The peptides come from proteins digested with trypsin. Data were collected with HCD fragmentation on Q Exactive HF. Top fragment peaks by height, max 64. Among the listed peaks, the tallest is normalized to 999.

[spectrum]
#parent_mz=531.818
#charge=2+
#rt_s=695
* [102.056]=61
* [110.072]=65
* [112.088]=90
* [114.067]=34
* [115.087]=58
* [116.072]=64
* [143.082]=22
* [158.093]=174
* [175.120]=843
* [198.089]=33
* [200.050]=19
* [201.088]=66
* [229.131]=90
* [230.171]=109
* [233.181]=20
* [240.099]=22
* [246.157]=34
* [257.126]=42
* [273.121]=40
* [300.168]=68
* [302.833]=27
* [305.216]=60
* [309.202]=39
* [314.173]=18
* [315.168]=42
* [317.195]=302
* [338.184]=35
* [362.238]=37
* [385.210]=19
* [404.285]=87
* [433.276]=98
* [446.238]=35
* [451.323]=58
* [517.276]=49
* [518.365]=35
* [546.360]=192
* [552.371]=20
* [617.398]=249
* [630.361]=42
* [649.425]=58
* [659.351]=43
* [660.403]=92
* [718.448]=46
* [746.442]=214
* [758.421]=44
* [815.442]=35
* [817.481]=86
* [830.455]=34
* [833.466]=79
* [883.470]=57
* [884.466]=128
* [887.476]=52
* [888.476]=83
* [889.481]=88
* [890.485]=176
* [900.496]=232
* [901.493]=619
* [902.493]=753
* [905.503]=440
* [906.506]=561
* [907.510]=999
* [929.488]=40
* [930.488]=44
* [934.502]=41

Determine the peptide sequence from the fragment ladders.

The precursor ion (m/z 531.818, charge 2+) has a neutral mass of 1061.621 Da.

y series, read from the C-terminus, beginning at water plus a proton (19.018):
y1 175.120: +156.102 = R
y2 246.157: +71.037 = A
y3 317.195: +71.038 = A
y4 446.238: +129.043 = E
y5 517.276: +71.038 = A
y6 630.361: +113.085 = L/I
The whole peptide (MH+) lies 432.27 above the last y ion, matching maybe Q, or A + G, after taking off the terminal +304.21; order not shown

Here is the b series, read from the N-terminus and starting from a proton (1.007):
b1 362.238: +361.231 = G with the terminal +304.21
b2 433.276: +71.038 = A
b3 546.360: +113.084 = L/I
b4 617.398: +71.038 = A
b5 746.442: +129.044 = E
b6 817.481: +71.039 = A
What is left from the last b ion to MH+ less water: 227.14 = maybe A + R, or L/I + N, or Q + V; order not shown

(+304.21)-GALAEAAR, calculated mass 1061.615 Da, is the peptide that was matched. These steps cannot tell L from I.

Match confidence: near certain
Assignments: y1 +R at 175.120 | y2 +A at 246.157 | y3 +A at 317.195 | y4 +E at 446.238 | y5 +A at 517.276 | y6 +L at 630.361 | b1 +(+304.21)-G at 362.238 | b2 +A at 433.276 | b3 +L at 546.360 | b4 +A at 617.398 | b5 +E at 746.442 | b6 +A at 817.481 | y1-NH3 at 158.093 | y2-NH3 at 229.131 | y3-NH3 at 300.168 | a3 at 518.365 | a5 at 718.448 | internal-LAE at 314.173 | internal-ALAE at 385.210 | E immonium at 102.056 | R-NH3 immonium at 112.088 | intact tag at 305.216